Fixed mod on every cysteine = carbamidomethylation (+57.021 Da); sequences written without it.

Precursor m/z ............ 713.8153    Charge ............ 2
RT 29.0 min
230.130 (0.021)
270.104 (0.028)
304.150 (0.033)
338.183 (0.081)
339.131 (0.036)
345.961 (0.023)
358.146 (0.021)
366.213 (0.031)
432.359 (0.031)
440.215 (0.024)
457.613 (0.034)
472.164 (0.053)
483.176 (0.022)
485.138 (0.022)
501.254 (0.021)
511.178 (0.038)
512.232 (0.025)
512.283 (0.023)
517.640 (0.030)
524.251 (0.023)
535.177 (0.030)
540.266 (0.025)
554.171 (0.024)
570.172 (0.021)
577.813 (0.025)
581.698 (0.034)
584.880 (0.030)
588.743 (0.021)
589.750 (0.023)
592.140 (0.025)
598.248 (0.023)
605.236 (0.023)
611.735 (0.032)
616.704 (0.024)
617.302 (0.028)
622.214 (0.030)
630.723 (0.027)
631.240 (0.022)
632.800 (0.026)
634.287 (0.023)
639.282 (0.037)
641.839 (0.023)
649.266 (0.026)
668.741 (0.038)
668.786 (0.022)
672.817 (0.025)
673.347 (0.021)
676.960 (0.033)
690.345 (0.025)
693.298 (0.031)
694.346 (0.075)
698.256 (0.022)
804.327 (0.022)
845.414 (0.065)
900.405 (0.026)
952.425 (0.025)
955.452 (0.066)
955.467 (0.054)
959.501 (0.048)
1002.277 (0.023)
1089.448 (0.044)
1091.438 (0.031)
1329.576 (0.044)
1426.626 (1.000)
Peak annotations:
270.104  b3+
338.183  y2+
339.131  b4-H2O+
472.164  b5+
511.178  b6-H2O+
524.251  y4+
694.346  y6+
804.327  b9+
955.467  y9+
1089.448  b12+
1329.576  y13+
1426.626  parent+
Peptide call: PGDSDGGFAVADYR (near certain)
Mods: none; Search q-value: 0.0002; Observed mass: 1425.616 Da; Order taken from the database: G2-D3, S4-D5, G6-F8, A11-D12, Y13-R14

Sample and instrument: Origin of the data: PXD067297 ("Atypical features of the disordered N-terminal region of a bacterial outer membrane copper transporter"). The sample material stems from Caulobacter vibrioides NA1000. The sample: strain: NA1000; medium: PYE. Enzyme used for proteolysis: trypsin. What were the spectra measured on? timsTOF Pro.